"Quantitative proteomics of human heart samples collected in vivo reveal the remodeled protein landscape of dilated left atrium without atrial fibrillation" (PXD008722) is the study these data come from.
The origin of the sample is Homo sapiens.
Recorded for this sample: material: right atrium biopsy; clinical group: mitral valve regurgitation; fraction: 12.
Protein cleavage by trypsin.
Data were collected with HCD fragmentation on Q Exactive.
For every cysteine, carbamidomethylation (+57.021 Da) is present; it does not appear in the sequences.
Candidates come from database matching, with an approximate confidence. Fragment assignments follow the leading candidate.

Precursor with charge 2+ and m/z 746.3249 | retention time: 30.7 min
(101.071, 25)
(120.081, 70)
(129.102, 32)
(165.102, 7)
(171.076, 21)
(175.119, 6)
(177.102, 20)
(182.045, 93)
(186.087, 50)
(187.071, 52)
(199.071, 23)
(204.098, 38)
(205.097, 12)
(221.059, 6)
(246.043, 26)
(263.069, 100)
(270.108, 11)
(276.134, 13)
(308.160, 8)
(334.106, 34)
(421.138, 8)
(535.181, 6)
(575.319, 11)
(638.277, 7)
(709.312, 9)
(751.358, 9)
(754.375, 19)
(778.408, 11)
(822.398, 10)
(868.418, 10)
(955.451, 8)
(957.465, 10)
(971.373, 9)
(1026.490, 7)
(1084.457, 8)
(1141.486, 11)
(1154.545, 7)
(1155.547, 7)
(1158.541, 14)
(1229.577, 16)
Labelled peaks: 101.071 = imm(Q); 120.081 = imm(F); 186.087 = y2-H2O; 187.071 = y2-NH3; 204.098 = y2; 778.408 = y7; 971.373 = b8; 1084.457 = b9; 1141.486 = b10
Interpretation: DM[Dioxidation]ASNYKELGFQG
Conf.: 0.35